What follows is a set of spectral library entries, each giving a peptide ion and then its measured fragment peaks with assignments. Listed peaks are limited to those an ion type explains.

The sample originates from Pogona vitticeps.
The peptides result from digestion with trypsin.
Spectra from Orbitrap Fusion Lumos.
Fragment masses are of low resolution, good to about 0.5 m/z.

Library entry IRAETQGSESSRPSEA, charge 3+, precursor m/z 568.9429
341.37 11 b3
378.89 8 b7++
403.25 16 y4
422.25 8 b8++
470.36 19 b4
487.12 8 b9++
571.45 14 b5
646.44 33 y6
651.68 59 b12++
699.40 37 b6
733.39 100 y7
756.45 38 b7
808.62 43 b15++
825.46 19 b8-H2O
843.43 23 b8
862.44 53 y8
949.47 21 y9
972.48 11 b9
1006.49 38 y10
Certainty: confident, 99%

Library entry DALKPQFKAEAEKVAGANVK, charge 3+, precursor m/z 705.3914
187.17 5 b2
300.22 4 b3
488.37 5 y5
494.01 4 y10++
559.39 12 y6
594.07 5 y12++
600.47 4 b11++
658.40 14 y7
667.28 11 y19+++
699.80 21 precursor-H2O+++
729.13 11 b13++
731.61 7 y14++
778.70 9 b14++
786.56 12 y8
800.45 6 b7
844.21 100 y16++
915.53 7 y9
964.77 4 y18++
984.72 6 b19++
986.50 9 y10
1115.59 6 y11
1128.63 7 b10
1186.63 9 y12
1199.62 4 b11
1328.69 4 b12
Certainty: confident, 99%